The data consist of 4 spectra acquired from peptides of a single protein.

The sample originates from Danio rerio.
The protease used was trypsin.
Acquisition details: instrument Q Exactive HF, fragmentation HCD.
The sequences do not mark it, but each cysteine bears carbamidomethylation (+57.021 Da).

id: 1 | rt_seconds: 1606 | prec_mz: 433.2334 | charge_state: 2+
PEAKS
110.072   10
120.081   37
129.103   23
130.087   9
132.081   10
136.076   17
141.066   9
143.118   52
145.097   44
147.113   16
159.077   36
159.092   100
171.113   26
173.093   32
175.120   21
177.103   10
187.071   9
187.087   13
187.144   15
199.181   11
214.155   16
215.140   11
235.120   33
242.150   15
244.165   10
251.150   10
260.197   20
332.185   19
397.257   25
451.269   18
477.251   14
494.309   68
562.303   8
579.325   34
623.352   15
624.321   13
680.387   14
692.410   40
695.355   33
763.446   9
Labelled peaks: 147.113 -> y1 +K; 260.197 -> y2 +I; 477.251 -> y4 +GC; 624.321 -> y5 +F; 695.355 -> y6 +A; 171.113 -> b2 +AV; 242.150 -> b3 +A; 129.103 -> y1-H2O; 130.087 -> y1-NH3; 143.118 -> a2; 214.155 -> a3; 120.081 -> immonium F
Call: AVAFGCIK (confident)

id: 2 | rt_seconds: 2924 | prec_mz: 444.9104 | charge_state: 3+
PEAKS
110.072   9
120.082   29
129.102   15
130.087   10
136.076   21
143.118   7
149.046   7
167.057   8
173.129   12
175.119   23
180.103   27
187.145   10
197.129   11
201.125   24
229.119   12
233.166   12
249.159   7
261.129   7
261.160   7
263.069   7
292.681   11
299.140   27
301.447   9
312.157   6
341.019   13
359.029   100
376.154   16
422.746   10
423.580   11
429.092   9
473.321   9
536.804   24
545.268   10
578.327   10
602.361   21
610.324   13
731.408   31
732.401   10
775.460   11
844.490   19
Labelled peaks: 175.119 -> y1 +R; 473.321 -> y4 +GLK; 602.361 -> y5 +E; 731.408 -> y6 +E; 844.490 -> y7 +L; 422.746 -> y7++; 536.804 -> y9++ +DL; 610.324 -> y10++ +M[+15.9949]; 261.129 -> b2 +LM[+15.9949]; 376.154 -> b3 +D; 292.681 -> y5-H2O++; 578.327 -> y10-CH4SO++; 197.129 -> b2-CH4SO; 312.157 -> b3-CH4SO; 423.580 -> precursor-CH4SO+++
Call: LM[+15.9949]DLLEEGLKR (confident)

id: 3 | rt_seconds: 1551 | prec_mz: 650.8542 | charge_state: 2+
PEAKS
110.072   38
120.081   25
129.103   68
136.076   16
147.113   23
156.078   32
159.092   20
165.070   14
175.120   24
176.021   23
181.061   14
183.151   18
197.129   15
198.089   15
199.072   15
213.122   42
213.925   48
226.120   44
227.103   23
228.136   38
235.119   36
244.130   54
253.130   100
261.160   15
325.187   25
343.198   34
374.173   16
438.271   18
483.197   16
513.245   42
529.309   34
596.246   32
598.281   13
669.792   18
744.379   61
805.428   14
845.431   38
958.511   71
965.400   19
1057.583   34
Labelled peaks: 147.113 -> y1 +K; 744.379 -> y6; 845.431 -> y7 +T; 958.511 -> y8 +L; 1057.583 -> y9 +V; 244.130 -> b2 +DK; 343.198 -> b3 +V; 129.103 -> y1-H2O; 226.120 -> b2-H2O; 227.103 -> b2-NH3; 325.187 -> b3-H2O; 438.271 -> b4-H2O
Call: DKVLTPEELEK (confident)

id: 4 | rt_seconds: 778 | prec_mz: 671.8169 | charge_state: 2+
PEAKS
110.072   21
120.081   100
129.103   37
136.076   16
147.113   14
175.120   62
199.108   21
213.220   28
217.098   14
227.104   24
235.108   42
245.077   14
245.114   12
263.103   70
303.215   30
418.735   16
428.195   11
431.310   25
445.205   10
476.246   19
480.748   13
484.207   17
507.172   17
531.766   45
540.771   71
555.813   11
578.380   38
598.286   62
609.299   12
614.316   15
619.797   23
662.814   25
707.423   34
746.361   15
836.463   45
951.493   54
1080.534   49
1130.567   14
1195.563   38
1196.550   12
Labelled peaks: 175.120 -> y1 +R; 303.215 -> y2 +K; 431.310 -> y3 +K; 578.380 -> y4 +F; 707.423 -> y5 +E; 836.463 -> y6 +E; 418.735 -> y6++; 951.493 -> y7 +D; 476.246 -> y7++; 1080.534 -> y8 +E; 540.771 -> y8++; 1195.563 -> y9 +D; 598.286 -> y9++; 263.103 -> b2 +FD; 507.172 -> b4 +ED; 531.766 -> y8-H2O++; 235.108 -> a2; 662.814 -> precursor-H2O++; 245.077 -> int DE; 120.081 -> immonium F
Call: FDEDEEFKKR (confident)

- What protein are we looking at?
  Arginine--tRNA ligase, cytoplasmic (rars1, Q7ZVF4).

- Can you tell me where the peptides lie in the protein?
  FDEDEEFKKR (281-290), LMDLLEEGLKR (463-473), DKVLTPEELEK (484-494), AVAFGCIK (498-505).

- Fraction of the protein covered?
  Together they cover 40 out of 661 residues (6%).